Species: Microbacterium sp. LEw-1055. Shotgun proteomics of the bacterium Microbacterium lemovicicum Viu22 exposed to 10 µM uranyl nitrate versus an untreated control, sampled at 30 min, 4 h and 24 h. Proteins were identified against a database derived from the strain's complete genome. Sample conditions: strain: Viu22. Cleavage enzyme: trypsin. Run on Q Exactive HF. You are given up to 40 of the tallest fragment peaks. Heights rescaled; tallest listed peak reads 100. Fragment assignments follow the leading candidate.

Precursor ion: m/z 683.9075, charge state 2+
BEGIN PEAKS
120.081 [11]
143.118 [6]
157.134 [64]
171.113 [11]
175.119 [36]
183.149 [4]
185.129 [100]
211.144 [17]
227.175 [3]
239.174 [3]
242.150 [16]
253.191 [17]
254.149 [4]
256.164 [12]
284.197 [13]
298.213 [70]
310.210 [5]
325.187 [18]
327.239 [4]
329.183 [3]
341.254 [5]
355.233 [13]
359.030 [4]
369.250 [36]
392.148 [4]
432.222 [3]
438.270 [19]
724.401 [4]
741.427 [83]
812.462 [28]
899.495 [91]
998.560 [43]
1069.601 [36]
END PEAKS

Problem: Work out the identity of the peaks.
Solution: 175.119 [y1], 432.222 [y3], 741.427 [y6], 812.462 [y7], 899.495 [y8], 998.560 [y9], 1069.601 [y10], 185.129 [b2], 298.213 [b3], 369.250 [b4], 724.401 [y6-NH3], 157.134 [a2], 341.254 [a4], 143.118 [internal AV-CO], 171.113 [internal AV], 183.149 [internal PL-CO], 211.144 [internal PL], 227.175 [internal LI], 284.197 [internal IAV], 310.210 [internal PLV], 329.183 [internal AVSA], 438.270 [internal PLVQ]

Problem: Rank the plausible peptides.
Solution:
* ALIAVSAPLVQER (confidence 99%)